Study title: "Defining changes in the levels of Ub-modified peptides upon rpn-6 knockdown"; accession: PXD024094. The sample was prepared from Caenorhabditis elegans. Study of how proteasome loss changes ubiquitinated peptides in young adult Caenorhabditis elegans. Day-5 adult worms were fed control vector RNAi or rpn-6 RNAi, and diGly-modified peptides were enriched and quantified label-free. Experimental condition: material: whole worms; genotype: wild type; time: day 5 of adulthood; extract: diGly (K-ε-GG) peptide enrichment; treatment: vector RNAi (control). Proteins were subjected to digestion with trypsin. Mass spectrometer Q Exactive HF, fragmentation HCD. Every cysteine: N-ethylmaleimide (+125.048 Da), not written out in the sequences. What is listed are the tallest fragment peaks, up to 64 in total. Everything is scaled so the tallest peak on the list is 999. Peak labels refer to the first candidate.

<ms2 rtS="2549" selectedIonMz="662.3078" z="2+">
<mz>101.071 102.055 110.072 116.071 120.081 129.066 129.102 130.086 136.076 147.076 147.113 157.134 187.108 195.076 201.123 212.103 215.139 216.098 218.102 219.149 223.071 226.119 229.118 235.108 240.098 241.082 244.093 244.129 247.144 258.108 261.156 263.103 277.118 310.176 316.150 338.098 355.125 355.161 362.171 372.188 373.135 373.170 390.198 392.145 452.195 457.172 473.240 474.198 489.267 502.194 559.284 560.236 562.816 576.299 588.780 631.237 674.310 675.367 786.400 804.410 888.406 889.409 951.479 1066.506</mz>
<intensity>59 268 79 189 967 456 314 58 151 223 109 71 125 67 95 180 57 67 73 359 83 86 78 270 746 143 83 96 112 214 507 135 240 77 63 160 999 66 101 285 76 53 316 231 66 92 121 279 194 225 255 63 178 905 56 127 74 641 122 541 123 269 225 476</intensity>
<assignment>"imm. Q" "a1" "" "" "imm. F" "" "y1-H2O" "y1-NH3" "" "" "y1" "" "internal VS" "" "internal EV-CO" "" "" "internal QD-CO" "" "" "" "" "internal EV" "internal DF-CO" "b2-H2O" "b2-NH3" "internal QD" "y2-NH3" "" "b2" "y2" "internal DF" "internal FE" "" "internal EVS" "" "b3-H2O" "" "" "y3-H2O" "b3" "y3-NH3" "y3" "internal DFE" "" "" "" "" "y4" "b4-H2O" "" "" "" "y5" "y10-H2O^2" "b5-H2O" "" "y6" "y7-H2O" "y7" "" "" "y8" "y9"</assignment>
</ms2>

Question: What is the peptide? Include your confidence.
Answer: EQDFEVSVENK (confidence 99%)

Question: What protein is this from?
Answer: Vitellogenin-1 (vit-1, P55155), residues 1008 to 1018; the same sequence is also encoded elsewhere (other genes: 1).

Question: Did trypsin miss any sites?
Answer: Zero.

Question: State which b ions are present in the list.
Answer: b2 and b3.